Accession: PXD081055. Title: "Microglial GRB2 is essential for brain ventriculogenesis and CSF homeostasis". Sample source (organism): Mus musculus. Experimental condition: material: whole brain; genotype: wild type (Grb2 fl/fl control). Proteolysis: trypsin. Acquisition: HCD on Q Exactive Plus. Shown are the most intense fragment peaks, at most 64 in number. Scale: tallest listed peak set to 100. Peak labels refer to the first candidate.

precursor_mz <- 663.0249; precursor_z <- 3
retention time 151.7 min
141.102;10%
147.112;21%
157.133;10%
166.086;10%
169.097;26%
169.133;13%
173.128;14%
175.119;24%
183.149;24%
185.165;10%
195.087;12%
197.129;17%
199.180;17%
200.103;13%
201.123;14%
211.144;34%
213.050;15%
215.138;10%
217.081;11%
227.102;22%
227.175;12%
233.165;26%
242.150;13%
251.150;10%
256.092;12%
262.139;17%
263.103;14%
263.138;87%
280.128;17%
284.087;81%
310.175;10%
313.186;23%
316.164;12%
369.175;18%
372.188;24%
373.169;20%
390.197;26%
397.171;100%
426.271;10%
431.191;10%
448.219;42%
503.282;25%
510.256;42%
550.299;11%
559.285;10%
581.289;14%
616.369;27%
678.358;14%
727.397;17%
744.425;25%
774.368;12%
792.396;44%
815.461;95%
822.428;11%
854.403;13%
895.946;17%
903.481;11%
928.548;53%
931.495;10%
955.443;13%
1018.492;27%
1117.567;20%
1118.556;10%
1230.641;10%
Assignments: y2 = 280.128; y4 = 448.219; b2 = 251.150; b5 = 550.299; b7 = 678.358; b8 = 792.396; b10 = 1018.492; b11 = 1117.567; b11^2+ = 559.285; b12 = 1230.641; y2-NH3 = 263.103; y4-NH3 = 431.191
Sequences that fit:
1. HIADLAGNPEVILPVPAFN (0.99)
Modifications: none; Precursor error: -2.3 ppm; Bonds covered: 9 of 18; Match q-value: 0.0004; Residues the ladder does not order: H1-I2, A3-L5, A6-G7, P9-E10, L13-V15, P16-A17, F18-N19